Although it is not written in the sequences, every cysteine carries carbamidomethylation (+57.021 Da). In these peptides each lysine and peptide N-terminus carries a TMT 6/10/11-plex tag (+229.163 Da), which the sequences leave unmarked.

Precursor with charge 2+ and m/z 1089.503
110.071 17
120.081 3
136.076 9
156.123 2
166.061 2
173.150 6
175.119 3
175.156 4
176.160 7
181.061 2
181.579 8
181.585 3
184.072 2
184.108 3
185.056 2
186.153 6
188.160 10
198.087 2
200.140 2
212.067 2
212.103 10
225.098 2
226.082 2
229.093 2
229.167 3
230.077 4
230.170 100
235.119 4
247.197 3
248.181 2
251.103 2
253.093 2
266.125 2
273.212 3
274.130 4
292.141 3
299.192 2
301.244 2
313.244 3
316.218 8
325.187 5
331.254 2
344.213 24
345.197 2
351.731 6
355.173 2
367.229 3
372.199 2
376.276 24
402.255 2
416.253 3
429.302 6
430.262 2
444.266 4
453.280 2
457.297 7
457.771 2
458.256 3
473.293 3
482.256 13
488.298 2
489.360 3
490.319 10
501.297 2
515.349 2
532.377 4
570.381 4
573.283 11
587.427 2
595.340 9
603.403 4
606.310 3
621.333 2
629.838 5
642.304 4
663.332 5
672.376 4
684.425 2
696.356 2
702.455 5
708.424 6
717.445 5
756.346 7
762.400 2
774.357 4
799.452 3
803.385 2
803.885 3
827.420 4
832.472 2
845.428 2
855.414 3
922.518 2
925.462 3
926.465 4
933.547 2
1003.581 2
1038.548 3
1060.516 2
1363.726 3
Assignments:
- 376.28: y1
- 490.32: y2
- 603.40: y3
- 717.45: y4
- 832.47: y5
- 344.21: b1
- 458.26: b2
- 573.28: b3
- 473.29: y2-NH3
- 642.30: b4-H3PO4
- 756.35: b5-H3PO4
- 855.41: b6-H3PO4
- 316.22: a1
- 430.26: a2
- 120.08: imm. F
- 230.17: cleaved tag
Peptide candidates:
  NNDS[+79.9663]NVMFDDNINK (confidence 0.99)
PTMs: phosphorylation on S4
Formula: C82[13C]8H143N22[15N]2O34PS
Calculated monoisotopic mass: 2176.9866 Da
From protein: ubiquitinyl hydrolase 1 (PF3D7_1408700, Q8IM09)
Location: 3798-3811
Observed mass: 2176.991 Da

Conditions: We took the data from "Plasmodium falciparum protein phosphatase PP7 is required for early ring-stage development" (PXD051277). Biological source: Plasmodium falciparum 3D7. Experimental condition: strain: 3D7 DiCre PP7-HA:loxP; material: schizonts (saponin-lysed parasite pellet); medium: RPMI 1640 with Albumax II in human erythrocytes; extract: SMOAC phosphopeptide enrichment, basic reversed-phase fractionation; tmt channels: vehicle (DMSO) vs rapamycin-induced PP7 disruption, 5 each; fraction: fraction 4. The sample was digested using trypsin. Instrument: Orbitrap Eclipse, HCD.